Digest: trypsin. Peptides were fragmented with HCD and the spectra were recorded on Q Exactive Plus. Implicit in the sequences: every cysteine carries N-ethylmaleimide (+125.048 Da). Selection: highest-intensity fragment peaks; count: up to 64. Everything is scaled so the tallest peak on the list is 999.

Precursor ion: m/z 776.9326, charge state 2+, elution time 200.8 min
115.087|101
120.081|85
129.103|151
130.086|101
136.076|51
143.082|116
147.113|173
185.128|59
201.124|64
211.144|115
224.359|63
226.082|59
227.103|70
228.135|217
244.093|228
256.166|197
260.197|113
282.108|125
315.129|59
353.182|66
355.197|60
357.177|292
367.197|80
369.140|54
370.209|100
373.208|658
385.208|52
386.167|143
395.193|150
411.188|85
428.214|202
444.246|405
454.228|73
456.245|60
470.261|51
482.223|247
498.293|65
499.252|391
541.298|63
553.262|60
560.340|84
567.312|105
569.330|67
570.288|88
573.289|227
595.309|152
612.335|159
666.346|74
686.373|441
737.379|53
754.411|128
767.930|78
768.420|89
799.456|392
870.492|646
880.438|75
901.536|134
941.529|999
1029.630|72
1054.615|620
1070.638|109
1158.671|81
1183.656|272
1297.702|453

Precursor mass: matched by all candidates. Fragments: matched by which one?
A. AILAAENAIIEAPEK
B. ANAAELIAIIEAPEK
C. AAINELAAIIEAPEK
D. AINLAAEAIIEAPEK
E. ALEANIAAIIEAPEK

Answer C: AAINELAAIIEAPEK.

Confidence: almost certain, 99%
Fragment matches:
y9 941.529
y3 373.208
y8 870.492
y10 1054.615
y12 1297.702
y6 686.373
y4 444.246
y7 799.456
b5 499.252
int(INE) 357.177
y11 1183.656
b5-NH3 482.223
int(NE) 244.093
y5 573.289
int(IN) 228.135
int(AINE) 428.214
b3 256.166
y1 147.113
b6 612.335
b6-NH3 595.309
y1-H2O 129.103
b8 754.411
b2 143.082
y1-NH3 130.086
a2 115.087
b4 370.209
precursor-NH3²⁺ 768.420
precursor-H2O²⁺ 767.930
b7-NH3 666.346
int(PE) 227.103
b4-NH3 353.182
y3-H2O 355.197
int(AI) 185.128
int(NE-H2O) 226.082
b8-NH3 737.379
int(ELAA) 385.208
int(INEL) 470.261